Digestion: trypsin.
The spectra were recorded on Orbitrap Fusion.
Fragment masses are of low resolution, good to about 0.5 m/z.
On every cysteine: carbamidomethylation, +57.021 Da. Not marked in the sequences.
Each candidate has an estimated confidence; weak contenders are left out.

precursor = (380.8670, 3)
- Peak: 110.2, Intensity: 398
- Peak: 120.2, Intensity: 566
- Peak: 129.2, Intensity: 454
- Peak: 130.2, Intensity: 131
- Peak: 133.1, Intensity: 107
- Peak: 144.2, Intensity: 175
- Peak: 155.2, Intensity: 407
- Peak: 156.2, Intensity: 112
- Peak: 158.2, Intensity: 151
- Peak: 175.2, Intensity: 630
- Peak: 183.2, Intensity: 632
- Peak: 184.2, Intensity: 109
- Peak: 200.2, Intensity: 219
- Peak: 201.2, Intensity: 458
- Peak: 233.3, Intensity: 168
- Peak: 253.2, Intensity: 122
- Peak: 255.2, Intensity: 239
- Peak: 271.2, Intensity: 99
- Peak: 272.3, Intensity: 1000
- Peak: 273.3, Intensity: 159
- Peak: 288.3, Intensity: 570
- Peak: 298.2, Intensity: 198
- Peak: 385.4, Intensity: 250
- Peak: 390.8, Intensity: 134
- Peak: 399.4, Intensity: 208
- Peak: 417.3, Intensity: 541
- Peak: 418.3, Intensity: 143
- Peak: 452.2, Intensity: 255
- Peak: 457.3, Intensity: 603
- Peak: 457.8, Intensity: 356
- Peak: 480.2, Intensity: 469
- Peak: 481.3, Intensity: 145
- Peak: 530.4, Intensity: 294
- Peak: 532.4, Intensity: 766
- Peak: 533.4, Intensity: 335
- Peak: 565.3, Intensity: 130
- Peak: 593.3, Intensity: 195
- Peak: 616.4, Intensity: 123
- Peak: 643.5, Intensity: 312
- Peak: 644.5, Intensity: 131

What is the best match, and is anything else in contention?
EACHLIELR
P(correct): 99%
Next best: none close

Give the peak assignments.
immonium H at 110.2 | y1-NH3 at 158.2 | y1 at 175.2 | b2 at 201.2 | y2-NH3 at 271.2 | y2 at 288.3 | y6++ at 390.8 | y3 at 417.3 | y3 isotope at 418.3 | y4 at 530.4 | b5-H2O at 593.3 | y5 at 643.5 | y5 isotope at 644.5

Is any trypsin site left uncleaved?
Zero.